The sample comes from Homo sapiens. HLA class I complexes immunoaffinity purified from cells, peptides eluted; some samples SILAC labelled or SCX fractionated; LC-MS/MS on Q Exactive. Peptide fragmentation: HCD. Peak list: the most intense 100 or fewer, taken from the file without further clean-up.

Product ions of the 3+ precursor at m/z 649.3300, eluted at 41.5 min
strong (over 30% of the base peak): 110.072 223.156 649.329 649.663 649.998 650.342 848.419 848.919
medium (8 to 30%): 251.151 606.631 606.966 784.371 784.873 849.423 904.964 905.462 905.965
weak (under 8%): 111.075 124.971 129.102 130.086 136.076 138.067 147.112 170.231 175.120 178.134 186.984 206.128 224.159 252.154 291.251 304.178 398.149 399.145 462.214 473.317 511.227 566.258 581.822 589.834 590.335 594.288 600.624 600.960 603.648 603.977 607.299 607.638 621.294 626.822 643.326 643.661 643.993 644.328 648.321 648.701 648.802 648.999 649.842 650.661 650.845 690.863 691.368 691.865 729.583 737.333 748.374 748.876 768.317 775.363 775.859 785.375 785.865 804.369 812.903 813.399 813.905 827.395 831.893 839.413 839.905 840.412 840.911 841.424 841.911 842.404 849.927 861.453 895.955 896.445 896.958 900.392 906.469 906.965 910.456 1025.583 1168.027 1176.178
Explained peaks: parent(3+) 13C 649.663; parent(3+) 649.329; y14(2+) 13C 848.919; y14(2+) 848.419; parent(3+) 13C2 649.998; H immonium 110.072; a2 223.156; b2 251.151; y14(2+) 13C2 849.423; y15(2+) 13C 905.462; y15(2+) 904.964; y15(2+) 13C2 905.965; parent-NH3(3+) 13C 643.993; y14(2+) 13C3 849.927; y14-NH3(2+) 839.905; y11(2+) 13C 691.368; y14-NH3(2+) 13C2 840.911; y13(2+) 812.903; y11(2+) 690.863; a2 13C 224.159; parent-NH3(3+) 643.661; y13(2+) 13C 813.399; y9(2+) 589.834; y14-H2O(2+) 839.413; y14-NH3(2+) 13C 840.412; y9(2+) 13C 590.335; y15(2+) 13C3 906.469; b2 13C 252.154; b3-H2O 304.178; y1-H2O 129.102; H immonium 13C 111.075; b5 566.258; y11(2+) 13C2 691.865; y15-NH3(2+) 896.445; y1 147.112; y15-H2O(2+) 895.955; parent-H2O(3+) 643.326; Y immonium 136.076; parent-NH3(3+) 13C2 644.328; y13(2+) 13C2 813.905; b12(2+) 737.333; b7 768.317; y1-NH3 130.086; y12(2+) 748.374; y4 473.317
Best candidate: HIAEDSDRKYEEVARK
Estimated confidence: confident, 99%
Elemental formula: C82H132N26O29
Theoretical neutral mass: 1944.9654 Da
Error: +1.4 ppm
Explained intensity: 78%
Organism: Homo sapiens
Neutral mass: 1944.968 Da
Order taken from the database: S6-D7, R8-E12, V13-R15